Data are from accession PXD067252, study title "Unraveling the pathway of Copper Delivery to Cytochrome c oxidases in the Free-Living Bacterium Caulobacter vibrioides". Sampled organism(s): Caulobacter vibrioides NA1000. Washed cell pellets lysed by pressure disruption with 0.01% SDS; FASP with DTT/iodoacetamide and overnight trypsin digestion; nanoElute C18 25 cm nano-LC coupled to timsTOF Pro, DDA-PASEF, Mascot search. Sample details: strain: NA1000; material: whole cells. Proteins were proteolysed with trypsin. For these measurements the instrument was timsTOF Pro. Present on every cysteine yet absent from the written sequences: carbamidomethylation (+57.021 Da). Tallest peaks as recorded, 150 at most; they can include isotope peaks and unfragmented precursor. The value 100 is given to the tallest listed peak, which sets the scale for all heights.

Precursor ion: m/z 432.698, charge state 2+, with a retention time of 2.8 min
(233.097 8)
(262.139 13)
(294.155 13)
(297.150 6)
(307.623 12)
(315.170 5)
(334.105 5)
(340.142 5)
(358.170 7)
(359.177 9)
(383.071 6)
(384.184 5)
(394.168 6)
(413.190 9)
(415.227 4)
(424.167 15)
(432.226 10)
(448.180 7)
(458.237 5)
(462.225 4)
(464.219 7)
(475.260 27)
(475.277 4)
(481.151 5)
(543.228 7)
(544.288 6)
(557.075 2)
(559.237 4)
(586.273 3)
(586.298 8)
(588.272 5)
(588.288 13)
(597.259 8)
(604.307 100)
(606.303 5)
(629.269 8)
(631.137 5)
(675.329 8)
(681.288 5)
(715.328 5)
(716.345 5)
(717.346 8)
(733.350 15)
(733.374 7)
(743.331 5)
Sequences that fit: {"MEEGKDR": "good"}
PTMs: none; Chemical formula: C33H57N11O14S; Share of listed intensity explained: 41%; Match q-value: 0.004; Precursor neutral mass: 863.381 Da; Stretches of unproven order: G4-R7
Matched peaks:
| m/z | ion |
|---|---|
| 475.260 | y4 |
| 604.307 | y5 |
| 733.350 | y6 |
| 458.237 | y4-17 |
| 586.298 | y5-18 |
| 715.328 | y6-18 |
| 358.170 | y6-18^2 |
| 233.097 | a2 |